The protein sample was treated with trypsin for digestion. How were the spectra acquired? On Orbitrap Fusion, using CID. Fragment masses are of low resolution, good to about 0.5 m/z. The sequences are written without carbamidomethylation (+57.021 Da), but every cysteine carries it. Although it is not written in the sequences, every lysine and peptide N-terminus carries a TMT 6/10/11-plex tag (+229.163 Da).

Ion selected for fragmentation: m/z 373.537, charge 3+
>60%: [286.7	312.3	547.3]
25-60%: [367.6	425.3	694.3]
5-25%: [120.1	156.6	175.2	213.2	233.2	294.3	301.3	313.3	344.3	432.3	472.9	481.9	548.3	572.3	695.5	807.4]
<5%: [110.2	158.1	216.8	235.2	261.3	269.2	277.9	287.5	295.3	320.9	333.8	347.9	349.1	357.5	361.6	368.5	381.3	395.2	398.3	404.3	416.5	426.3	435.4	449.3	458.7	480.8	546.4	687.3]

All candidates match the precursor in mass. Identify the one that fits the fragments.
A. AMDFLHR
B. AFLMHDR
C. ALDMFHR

Option: A; peptide: AMDFLHR. The b and y ions that match come to 15 for A, 3 for B and 7 for C.

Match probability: 99%
Assignments: imm H 110.2; imm F 120.1; y2^2 156.6; y1 175.2; y3^2 213.2; y4^2 286.7; y2-H2O 294.3; b1 301.3; y2 312.3; y5^2 344.3; precursor-H2O^3 367.6; b5-H2O^2 395.2; y3 425.3; y3 M+1 426.3; b2 432.3; b6^2 472.9; b3 547.3; b3 M+1 548.3; y4 572.3; y5 687.3; b4 694.3; b4 M+1 695.5; b5 807.4